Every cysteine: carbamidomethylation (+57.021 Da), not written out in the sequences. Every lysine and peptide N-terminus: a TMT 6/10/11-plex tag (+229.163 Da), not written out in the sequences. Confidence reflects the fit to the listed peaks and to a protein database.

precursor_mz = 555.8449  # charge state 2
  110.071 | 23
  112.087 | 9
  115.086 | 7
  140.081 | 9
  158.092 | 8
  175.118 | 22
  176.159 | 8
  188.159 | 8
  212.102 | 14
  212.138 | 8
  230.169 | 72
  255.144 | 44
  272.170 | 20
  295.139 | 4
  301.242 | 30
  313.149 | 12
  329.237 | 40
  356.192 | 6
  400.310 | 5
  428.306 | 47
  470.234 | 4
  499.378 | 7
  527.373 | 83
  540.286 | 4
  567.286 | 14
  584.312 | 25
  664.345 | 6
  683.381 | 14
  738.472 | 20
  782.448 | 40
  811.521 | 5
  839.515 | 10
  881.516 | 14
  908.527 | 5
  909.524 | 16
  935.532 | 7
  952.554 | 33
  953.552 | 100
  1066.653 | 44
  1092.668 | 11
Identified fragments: {"175.118": "y(1)", "272.170": "y(2)", "584.312": "y(5)", "683.381": "y(6)", "782.448": "y(7)", "329.237": "b(1)", "428.306": "b(2)", "527.373": "b(3)", "738.472": "b(5)", "839.515": "b(6)", "158.092": "y(1)-NH3", "255.144": "y(2)-NH3", "356.192": "y(3)-NH3", "470.234": "y(4)-NH3", "567.286": "y(5)-NH3", "301.242": "a(1)", "400.310": "a(2)", "499.378": "a(3)", "811.521": "a(6)", "212.102": "internal PN", "295.139": "internal PNT-H2O", "313.149": "internal PNT", "112.087": "imm R-NH3", "230.169": "whole tag"}
Interpretation: VVVPNTPR
Reliability: 0.99
Competing matches: none close
Monoisotopic mass: 1109.6760 Da
Mass error: -0.7 ppm
Share of listed intensity explained: 65%
From protein: TOG domain-containing protein (NEMVEDRAFT_v1g168356, A7SAH1)
Measured neutral mass: 1109.675 Da
Stretches of unproven order: P4-N5

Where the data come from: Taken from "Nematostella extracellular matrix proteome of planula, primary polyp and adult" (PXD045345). Sample source (organism): Nematostella vectensis. Sample details: material: decellularized mesoglea (extracellular matrix). Cleavage enzyme: trypsin. Spectrometer: Q Exactive.